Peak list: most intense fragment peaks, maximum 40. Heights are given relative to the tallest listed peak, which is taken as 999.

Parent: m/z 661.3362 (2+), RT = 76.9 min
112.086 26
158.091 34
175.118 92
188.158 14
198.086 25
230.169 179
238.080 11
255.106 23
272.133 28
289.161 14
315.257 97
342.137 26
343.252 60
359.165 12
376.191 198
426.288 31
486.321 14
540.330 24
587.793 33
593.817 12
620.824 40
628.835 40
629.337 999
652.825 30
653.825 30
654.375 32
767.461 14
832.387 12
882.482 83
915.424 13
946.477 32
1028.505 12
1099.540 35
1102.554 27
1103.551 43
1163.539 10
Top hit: (tmt)-LM(ox)NNLDSNR, 99%
Chemical formula: C50[13C]4H93N16[15N]O19S; Error: -6.1 ppm; Organism: Rattus norvegicus
Explained peaks: y1 +R 175.12 | y2 +N 289.16 | y3 +S 376.19 | y7 832.39 | b1 +(tmt)-L 343.25 | b6 946.48 | y1-NH3 158.09 | y2-NH3 272.13 | y3-NH3 359.17 | y8-CH4SO 915.42 | b2-CH4SO 426.29 | b3-CH4SO 540.33 | b4-CH4SO 654.38 | b5-CH4SO 767.46 | b6-CH4SO 882.48 | a1 315.26 | precursor-CH4SO++ 629.34 | precursor-NH3++ 652.83 | imm. R-NH3 112.09 | intact tag 230.17

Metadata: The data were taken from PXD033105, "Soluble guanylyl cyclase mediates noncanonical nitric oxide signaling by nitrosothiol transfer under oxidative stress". Species listed for the study: Mus musculus and Rattus norvegicus. Enzyme: trypsin. Instrument = Q Exactive HF.